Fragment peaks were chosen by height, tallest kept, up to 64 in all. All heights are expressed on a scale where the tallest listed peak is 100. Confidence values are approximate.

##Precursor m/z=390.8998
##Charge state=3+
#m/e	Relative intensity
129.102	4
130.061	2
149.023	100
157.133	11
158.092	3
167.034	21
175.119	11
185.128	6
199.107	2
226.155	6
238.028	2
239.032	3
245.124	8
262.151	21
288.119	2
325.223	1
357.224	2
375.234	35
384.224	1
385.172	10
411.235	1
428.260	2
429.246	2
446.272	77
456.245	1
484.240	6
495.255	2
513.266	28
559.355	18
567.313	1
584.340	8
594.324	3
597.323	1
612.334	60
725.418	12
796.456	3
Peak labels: y4 = 446.27 | b6 = 612.33 | y3 = 375.23 | b5 = 513.27 | y2 = 262.15 | y5 = 559.36 | b7 = 725.42 | y1 = 175.12 | int(LA-CO) = 157.13 | int(PTGE) = 385.17 | y2-NH3 = 245.12 | a6 = 584.34 | int(LA) = 185.13 | b2 = 226.16 | int(PTGEV) = 484.24 | b6-H2O = 594.32 | y1-NH3 = 158.09 | b8 = 796.46 | int(TGE) = 288.12 | y4-H2O = 428.26 | y3-H2O = 357.22 | y4-NH3 = 429.25 | b5-H2O = 495.26 | int(PT) = 199.11 | b4 = 384.22 | int(PTGEVL) = 597.32
Top candidate: KPTGEVLAISR (confidence 0.99)
PTMs: none
Theoretical neutral mass: 1169.6768 Da
Error: +0.6 ppm
Share of listed intensity explained: 71%
Cleavages seen: 8 of 10
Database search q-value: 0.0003
Source protein: Fructose-bisphosphate aldolase class 2 (fbaA, Q55664)
Protein's organism: Synechocystis sp.
Order not shown by the fragments: K1-P2, T3-G4

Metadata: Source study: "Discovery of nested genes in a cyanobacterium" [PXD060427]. The sample comes from Synechocystis sp. PCC 6803. High-density culture, rhamnose induction 24 h, bead lysis, DDM solubilisation, anti-FLAG M2 co-IP, FLAG peptide elution; Lys-C/trypsin digestion, StageTip cleanup; EASY-nLC 1200 C18 36 min gradient, Q Exactive HF DDA top7 HCD. Sample conditions: strain: PCC 6803; material: cells; genotype: wild type with plasmid pVZ322S expressing Slr1079-3xFLAG; treatment: bait: Slr1079-3xFLAG; time: 24 h after rhamnose induction; medium: CD medium (high-density cultivation); extract: anti-FLAG co-immunoprecipitation eluate. Digestion was done with trypsin. Instrument = Q Exactive HF. The software merged each recognised isotope cluster into one peak at charge 1.